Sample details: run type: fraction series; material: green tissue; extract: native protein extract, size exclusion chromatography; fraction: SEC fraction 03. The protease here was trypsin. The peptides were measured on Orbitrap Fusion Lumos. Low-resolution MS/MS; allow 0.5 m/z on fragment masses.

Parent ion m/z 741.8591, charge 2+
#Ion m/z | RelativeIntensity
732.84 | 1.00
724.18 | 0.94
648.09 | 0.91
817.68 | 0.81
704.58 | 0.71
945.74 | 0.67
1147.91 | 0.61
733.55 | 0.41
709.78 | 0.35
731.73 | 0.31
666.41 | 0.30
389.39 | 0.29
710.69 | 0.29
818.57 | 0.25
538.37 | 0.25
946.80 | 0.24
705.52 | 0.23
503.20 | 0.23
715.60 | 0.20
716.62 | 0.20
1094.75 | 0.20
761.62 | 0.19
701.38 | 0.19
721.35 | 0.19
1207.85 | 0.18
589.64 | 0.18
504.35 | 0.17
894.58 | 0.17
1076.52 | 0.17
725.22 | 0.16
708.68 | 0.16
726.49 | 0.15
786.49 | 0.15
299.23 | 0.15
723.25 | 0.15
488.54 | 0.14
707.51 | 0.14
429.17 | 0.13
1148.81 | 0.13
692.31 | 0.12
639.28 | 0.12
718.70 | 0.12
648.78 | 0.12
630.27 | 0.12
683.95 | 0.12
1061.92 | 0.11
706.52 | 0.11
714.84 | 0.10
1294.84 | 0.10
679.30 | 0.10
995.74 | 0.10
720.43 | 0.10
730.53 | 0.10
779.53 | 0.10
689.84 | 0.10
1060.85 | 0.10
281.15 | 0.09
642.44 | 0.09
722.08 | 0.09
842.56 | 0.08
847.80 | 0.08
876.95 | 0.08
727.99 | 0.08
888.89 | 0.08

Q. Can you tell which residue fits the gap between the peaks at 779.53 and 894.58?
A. The gap is 115.05, which matches aspartate (D), residue mass 115.03.

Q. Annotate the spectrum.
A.
- 389.39: y3 +ITR
- 488.54: y4 +V
- 589.64: y5 +T
- 704.58: y6 +D
- 817.68: y7 +L
- 888.89: y8 +A
- 945.74: y9 +G
- 1060.85: y10 +D
- 1147.91: y11 +S
- 1294.84: y12 +M[Oxidation]
- 648.09: y12 2+
- 538.37: b5
- 666.41: b7 +GA
- 779.53: b8 +L
- 894.58: b9 +D
- 1094.75: b11 +TV
- 1207.85: b12 +I
- 732.84: parent-H2O 2+
- 705.52: y6 M+1
- 818.57: y7 M+1
- 946.80: y9 M+1
- 1148.81: y11 M+1

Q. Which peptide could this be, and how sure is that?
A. TSM[Oxidation]SDGALDTVITR
Reliability: very high, 99%

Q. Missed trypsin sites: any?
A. Zero.

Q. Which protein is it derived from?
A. dynamin GTPase (SELMODRAFT_171046, D8RFP1), residues 714 to 727; number of other genes with the same peptide: 1.